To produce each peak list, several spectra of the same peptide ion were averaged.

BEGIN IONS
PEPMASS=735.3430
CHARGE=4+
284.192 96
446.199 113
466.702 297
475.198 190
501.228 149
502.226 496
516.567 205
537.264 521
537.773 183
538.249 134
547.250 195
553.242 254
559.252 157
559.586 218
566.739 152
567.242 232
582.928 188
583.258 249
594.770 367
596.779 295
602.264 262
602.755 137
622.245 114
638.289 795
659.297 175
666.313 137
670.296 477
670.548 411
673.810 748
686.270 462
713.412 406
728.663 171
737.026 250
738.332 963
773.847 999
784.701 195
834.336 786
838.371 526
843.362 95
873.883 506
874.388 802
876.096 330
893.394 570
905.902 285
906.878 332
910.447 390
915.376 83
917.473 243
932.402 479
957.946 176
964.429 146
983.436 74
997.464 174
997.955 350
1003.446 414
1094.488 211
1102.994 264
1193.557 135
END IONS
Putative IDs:
* FIPNDFPDFVAEAEASDGEGHRPAGHR (prob. 0.90)
Modifications: none
Theoretical neutral mass: 2937.3430 Da
Share of listed intensity explained: 52%
Order taken from the database: F1-I2, P3-F6, P7-V10, G18-R27
Ions assigned:
- y15++, 773.847
- y14++, 738.332
- y17++ iso1, 874.388
- y12++, 638.289
- y13++, 673.810
- y25+++, 893.394
- y16++, 838.371
- y10++, 537.264
- y17++, 873.883
- y25++++, 670.296
- int. PNDFPD, 686.270
- y25++++ iso1, 670.548
- y11++, 594.770
- y21++, 1102.994
- y17+++ iso1, 583.258
- y16+++ iso1, 559.586
- y21-NH3++, 1094.488
- y17+++, 582.928
- y10++ iso1, 537.773
- int. PDFVAE, 659.297
- y16+++, 559.252

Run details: organism=Zea mays. The fragments were produced by CID.